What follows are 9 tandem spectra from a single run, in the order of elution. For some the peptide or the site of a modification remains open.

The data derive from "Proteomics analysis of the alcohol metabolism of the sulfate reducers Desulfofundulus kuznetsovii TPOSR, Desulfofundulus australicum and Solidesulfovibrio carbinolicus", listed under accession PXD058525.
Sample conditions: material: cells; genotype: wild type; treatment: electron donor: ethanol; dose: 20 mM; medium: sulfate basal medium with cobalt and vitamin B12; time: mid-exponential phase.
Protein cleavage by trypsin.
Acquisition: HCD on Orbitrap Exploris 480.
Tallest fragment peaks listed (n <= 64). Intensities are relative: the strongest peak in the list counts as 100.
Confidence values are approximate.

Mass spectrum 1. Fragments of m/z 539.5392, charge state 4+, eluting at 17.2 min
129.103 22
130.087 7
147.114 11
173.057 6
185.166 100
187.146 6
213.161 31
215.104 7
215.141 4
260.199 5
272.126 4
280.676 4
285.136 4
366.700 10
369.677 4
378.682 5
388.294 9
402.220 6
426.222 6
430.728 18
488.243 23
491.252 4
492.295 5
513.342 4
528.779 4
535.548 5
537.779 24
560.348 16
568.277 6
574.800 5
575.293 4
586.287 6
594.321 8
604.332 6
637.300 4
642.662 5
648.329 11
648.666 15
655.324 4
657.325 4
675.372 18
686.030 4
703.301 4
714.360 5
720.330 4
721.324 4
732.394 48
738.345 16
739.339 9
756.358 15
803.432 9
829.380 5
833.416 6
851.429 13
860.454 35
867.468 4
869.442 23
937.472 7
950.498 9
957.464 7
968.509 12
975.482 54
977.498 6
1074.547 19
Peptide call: VIVDKENST[-18.0106]IVDGAGDGDKIK
Confidence in the match: 30%
Other candidates: VIVD[-18.0106]KENSTIVDGAGDGDKIK 25%; VIVDKENS[-18.0106]TIVDGAGDGDKIK 20%; VIVDKE[-18.0106]NSTIVDGAGDGDKIK 10%
The peaks do not settle the modification site.
Neutral mass: 2154.128 Da
What each peak is, taking the likeliest candidate: 147.114 (y1+ +K), 260.199 (y2+ +I), 388.294 (y3+ +K), 560.348 (y5+ +GD), 280.676 (y5++), 675.372 (y6+ +D), 732.394 (y7+ +G), 366.700 (y7++), 803.432 (y8+ +A), 402.220 (y8++), 860.454 (y9+ +G), 430.728 (y9++), 975.482 (y10+ +D), 488.243 (y10++), 1074.547 (y11+ +V), 537.779 (y11++), 594.321 (y12++ +I), 491.252 (y15+++ +NST[-18.0106]), 648.329 (y19+++), 686.030 (y20+++ +I), 213.161 (b2+ +VI), 968.509 (b9+), 129.103 (y1-H2O+), 130.087 (y1-NH3+), 957.464 (y10-H2O+), 528.779 (y11-H2O++), 867.468 (b8-H2O+), 950.498 (b9-H2O+), 185.166 (a2+), 173.057 (int. DG), 215.104 (int. VD), 272.126 (int. VDG), 648.666 (y19+++ M+1)

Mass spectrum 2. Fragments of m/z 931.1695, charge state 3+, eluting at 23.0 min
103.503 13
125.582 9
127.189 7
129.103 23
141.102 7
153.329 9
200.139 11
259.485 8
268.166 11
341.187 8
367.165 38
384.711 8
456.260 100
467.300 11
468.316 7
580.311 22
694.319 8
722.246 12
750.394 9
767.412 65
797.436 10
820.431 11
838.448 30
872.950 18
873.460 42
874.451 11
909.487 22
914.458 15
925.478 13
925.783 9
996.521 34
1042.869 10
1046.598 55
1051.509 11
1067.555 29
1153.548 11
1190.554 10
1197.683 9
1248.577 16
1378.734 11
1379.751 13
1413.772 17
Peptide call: AKPAVPAPTAAAPGPDPTLASAAPVDPSPR via the M+1 peak
Confidence in the match: 90%
Monoisotopic mass: 2789.4712 Da | Explained intensity: 65% | Bonds covered: 10 of 29 | Neutral mass: 2790.487 Da (M+1 peak) | Order not shown by the fragments: A1-K2, P3-V5, P6-A12, P13-D16, P17-L19, P24-D26, P27-R30
What each peak is: 456.260 (y4+), 767.412 (y7+ +PVD), 838.448 (y8+ +A), 909.487 (y9+ +A), 996.521 (y10+ +S), 1067.555 (y11+ +A), 1378.734 (y14+ +PTL), 872.950 (y18++), 200.139 (b2+ +AK), 467.300 (b5+ +PAV), 1046.598 (b12+), 750.394 (y7-NH3+), 820.431 (y8-H2O+), 797.436 (b18-NH3++), 268.166 (int. PAV), 341.187 (int. APTA), 367.165 (int. PGPD), 873.460 (y18++ M+1)

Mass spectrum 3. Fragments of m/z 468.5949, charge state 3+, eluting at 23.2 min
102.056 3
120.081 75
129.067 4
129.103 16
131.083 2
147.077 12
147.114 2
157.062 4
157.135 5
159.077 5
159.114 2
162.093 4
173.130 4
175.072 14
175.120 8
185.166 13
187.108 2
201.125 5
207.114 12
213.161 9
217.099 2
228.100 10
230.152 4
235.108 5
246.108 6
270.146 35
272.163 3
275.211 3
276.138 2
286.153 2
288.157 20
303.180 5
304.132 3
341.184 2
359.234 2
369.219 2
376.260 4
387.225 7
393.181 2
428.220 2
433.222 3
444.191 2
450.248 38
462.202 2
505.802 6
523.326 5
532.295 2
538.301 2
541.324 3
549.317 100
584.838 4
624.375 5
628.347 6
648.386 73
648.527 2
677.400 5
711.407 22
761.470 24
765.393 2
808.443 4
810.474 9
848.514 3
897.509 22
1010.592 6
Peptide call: FSSALSVSTFTKK via the M+1 peak
Confidence in the match: 99%
Monoisotopic mass: 1401.7504 Da | Explained intensity: 44% | Bonds covered: 12 of 12 | Neutral mass: 1402.763 Da (M+1 peak) | Order not shown by the fragments: none
What each peak is: 147.114 (y1+ +K), 275.211 (y2+ +K), 376.260 (y3+ +T), 523.326 (y4+ +F), 624.375 (y5+ +T), 711.407 (y6+ +S), 810.474 (y7+ +V), 897.509 (y8+ +S), 1010.592 (y9+ +L), 505.802 (y9++), 541.324 (y10++ +A), 584.838 (y11++ +S), 628.347 (y12++ +S), 235.108 (b2+ +FS), 393.181 (b4+ +SA), 129.103 (y1-H2O+), 359.234 (y3-NH3+), 217.099 (b2-H2O+), 304.132 (b3-H2O+), 207.114 (a2+), 228.100 (int. SSA-H2O), 246.108 (int. SSA), 270.146 (int. VST-H2O), 272.163 (int. SAL), 288.157 (int. VST), 387.225 (int. LSVS), 120.081 (imm. F)

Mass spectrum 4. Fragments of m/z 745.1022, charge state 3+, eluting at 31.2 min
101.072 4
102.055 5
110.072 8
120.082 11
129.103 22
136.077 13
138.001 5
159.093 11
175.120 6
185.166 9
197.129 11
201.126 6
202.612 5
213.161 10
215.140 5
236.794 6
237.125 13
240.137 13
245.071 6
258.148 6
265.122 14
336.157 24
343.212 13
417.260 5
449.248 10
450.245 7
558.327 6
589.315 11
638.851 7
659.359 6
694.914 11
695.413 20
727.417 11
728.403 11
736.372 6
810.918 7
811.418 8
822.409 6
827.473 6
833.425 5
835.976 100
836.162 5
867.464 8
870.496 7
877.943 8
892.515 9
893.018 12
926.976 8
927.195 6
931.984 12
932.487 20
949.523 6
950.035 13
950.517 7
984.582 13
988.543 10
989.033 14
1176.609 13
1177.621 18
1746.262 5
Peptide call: TYALLPGQPTPLPGLPDRVAR via the M+1 peak
Confidence in the match: 85%
Monoisotopic mass: 2231.2426 Da | Explained intensity: 38% | Bonds covered: 6 of 20 | Neutral mass: 2232.285 Da (M+1 peak) | Order not shown by the fragments: T1-Y2, P6-Q8, P9-A20
What each peak is: 175.120 (y1+ +R), 694.914 (y13++), 835.976 (y16++ +PGQ), 892.515 (y17++ +L), 984.582 (y19++ +AL), 265.122 (b2+ +TY), 336.157 (b3+ +A), 449.248 (b4+ +L), 695.413 (y6-H2O+), 827.473 (y16-NH3++), 237.125 (a2+), 101.072 (imm. Q), 136.077 (imm. Y), 893.018 (y17++ M+1)

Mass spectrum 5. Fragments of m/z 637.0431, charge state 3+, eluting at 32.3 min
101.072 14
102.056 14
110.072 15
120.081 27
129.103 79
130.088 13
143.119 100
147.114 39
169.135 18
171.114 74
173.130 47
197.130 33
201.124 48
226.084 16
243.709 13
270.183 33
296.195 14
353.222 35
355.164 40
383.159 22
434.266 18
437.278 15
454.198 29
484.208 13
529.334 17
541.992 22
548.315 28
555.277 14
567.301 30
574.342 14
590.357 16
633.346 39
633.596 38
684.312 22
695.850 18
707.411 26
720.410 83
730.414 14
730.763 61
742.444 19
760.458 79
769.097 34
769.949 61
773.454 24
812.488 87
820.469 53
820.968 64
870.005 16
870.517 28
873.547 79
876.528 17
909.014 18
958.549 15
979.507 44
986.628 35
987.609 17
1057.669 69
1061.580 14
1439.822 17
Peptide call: GIVTVGD[-18.0106]EVAIIGIKDTVK
Confidence in the match: 65%
Other candidates: GIVTVGDE[-18.0106]VAIIGIKDTVK 20%
The peaks do not settle the modification site.
Neutral mass: 1908.107 Da
What each peak is, taking the likeliest candidate: 147.114 (y1+ +K), 590.357 (y5+), 760.458 (y7+ +GI), 873.547 (y8+ +I), 437.278 (y8++), 986.628 (y9+ +I), 1057.669 (y10+ +A), 529.334 (y10++), 1439.822 (y14+), 720.410 (y14++), 769.949 (y15++ +V), 820.469 (y16++ +T), 870.005 (y17++ +V), 171.114 (b2+ +GI), 270.183 (b3+ +V), 129.103 (y1-H2O+), 130.088 (y1-NH3+), 742.444 (y7-H2O+), 353.222 (b4-H2O+), 143.119 (a2+), 173.130 (int. VT-CO), 201.124 (int. VT), 355.164 (int. TVGD[-18.0106]), 383.159 (int. VGD[-18.0106]E), 102.056 (imm. E), 820.968 (y16++ M+1)

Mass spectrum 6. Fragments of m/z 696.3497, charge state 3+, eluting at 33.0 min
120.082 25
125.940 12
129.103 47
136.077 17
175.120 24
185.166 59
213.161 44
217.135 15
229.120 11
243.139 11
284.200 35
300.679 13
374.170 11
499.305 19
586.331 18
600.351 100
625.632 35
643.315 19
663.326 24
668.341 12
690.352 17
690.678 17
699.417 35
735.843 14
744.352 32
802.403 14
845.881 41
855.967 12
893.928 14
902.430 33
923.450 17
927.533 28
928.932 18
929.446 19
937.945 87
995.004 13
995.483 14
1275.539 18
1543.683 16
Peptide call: VLALFSKDMLESDPQISR plus a calcium ion in place of two protons (+37.947 Da), site not determined
Confidence in the match: 40%
Neutral mass: 2086.027 Da
What each peak is: 175.120 (y1+ +R), 600.351 (y5+), 300.679 (y5++), 802.403 (y7+ +SD), 1543.683 (y13+), 845.881 (y14++ +F), 902.430 (y15++ +L), 937.945 (y16++ +A), 625.632 (y16+++), 663.326 (y17+++ +L), 213.161 (b2+ +VL), 284.200 (b3+ +A), 643.315 (b11++), 744.352 (b13++ +SD), 928.932 (y16-H2O++), 735.843 (b13-NH3++), 185.166 (a2+), 690.352 (prec-H2O+++), 690.678 (prec-NH3+++), 120.082 (imm. F)

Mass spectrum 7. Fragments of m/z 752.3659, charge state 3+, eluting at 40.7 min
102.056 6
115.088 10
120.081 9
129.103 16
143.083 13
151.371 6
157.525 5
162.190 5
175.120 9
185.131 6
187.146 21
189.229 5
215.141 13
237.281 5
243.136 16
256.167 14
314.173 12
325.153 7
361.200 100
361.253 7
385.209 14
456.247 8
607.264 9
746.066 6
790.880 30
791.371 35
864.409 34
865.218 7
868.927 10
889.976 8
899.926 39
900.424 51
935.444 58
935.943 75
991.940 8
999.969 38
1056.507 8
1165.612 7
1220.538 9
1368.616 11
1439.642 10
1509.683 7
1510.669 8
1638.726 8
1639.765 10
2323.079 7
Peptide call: AALEAAFGEVVGNRFDMDWR via the M+1 peak
Confidence in the match: 90%
Monoisotopic mass: 2253.0637 Da | Explained intensity: 71% | Bonds covered: 9 of 19 | Neutral mass: 2254.076 Da (M+1 peak) | Order not shown by the fragments: G8-D16, M17-D18
What each peak is: 175.120 (y1+ +R), 361.200 (y2+ +W), 607.264 (y4+ +MD), 790.880 (y13++), 864.409 (y14++ +F), 899.926 (y15++ +A), 935.444 (y16++ +A), 999.969 (y17++ +E), 1056.507 (y18++ +L), 143.083 (b2+ +AA), 256.167 (b3+ +L), 385.209 (b4+ +E), 456.247 (b5+ +A), 115.088 (a2+), 185.131 (int. AL), 215.141 (int. LE-CO), 243.136 (int. LE), 314.173 (int. ALE), 102.056 (imm. E), 120.081 (imm. F), 900.424 (y15++ M+1), 935.943 (y16++ M+1)

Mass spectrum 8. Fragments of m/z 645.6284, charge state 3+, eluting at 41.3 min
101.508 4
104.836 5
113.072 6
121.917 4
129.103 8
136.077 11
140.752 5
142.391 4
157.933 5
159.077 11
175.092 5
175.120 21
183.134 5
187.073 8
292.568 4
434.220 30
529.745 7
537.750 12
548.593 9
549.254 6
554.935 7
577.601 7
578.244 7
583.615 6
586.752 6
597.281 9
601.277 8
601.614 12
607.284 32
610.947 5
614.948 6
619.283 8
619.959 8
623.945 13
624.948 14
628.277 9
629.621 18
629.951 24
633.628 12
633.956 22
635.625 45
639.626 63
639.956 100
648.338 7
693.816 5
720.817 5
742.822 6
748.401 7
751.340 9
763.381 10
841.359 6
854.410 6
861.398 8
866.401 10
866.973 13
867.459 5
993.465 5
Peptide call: DASSFELIRDLTDAGMR and a calcium ion in place of two protons (+37.947 Da), position not fixed by the fragments
Confidence in the match: 40%
Neutral mass: 1933.863 Da
What each peak is: 175.120 (y1+ +R), 434.220 (y4+ +AGM), 549.254 (y5+ +D), 763.381 (y7+ +LT), 607.284 (y16+++), 187.073 (b2+ +DA), 586.752 (b10++), 693.816 (b12++ +LT), 751.340 (b13++ +D), 866.401 (y15-NH3++), 578.244 (b10-NH3++), 742.822 (b13-NH3++), 159.077 (a2+), 639.626 (prec-H2O+++), 639.956 (prec-NH3+++)

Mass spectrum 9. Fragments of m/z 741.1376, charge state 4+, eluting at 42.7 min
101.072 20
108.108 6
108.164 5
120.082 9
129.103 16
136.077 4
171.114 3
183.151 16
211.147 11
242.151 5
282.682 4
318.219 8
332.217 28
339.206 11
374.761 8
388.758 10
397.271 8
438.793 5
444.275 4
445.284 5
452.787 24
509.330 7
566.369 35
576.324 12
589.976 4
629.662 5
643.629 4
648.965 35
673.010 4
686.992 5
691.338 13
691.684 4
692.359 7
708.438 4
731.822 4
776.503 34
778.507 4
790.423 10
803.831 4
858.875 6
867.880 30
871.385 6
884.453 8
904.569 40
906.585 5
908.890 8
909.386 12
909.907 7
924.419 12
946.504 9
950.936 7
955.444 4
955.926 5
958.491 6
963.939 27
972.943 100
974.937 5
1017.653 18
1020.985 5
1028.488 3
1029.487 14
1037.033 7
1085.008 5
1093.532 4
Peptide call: LGAKPVPLQLPIGSEDNFTGVVDMIQGK, carrying a calcium ion in place of two protons (+37.947 Da) at an undetermined site
Confidence in the match: 90%
Neutral mass: 2960.521 Da
What each peak is: 445.284 (y4+), 576.324 (y5+ +M), 691.338 (y6+ +D), 790.423 (y7+ +V), 946.504 (y9+ +GV), 867.880 (y16++), 924.419 (y17++ +I), 972.943 (y18++ +P), 1029.487 (y19++ +L), 1093.532 (y20++ +Q), 171.114 (b2+ +LG), 242.151 (b3+ +A), 566.369 (b6+ +KPV), 332.217 (b7++ +P), 776.503 (b8+ +L), 388.758 (b8++), 904.569 (b9+ +Q), 452.787 (b9++), 1017.653 (b10+ +L), 509.330 (b10++), 884.453 (b17++), 1037.033 (b20++ +FTG), 129.103 (y1-H2O+), 858.875 (y16-H2O++), 963.939 (y18-H2O++), 1020.985 (y19-NH3++), 1085.008 (y20-NH3++), 444.275 (b9-NH3++), 183.151 (int. PL-CO), 211.147 (int. PL), 339.206 (int. PLQ), 101.072 (imm. Q), 120.082 (imm. F)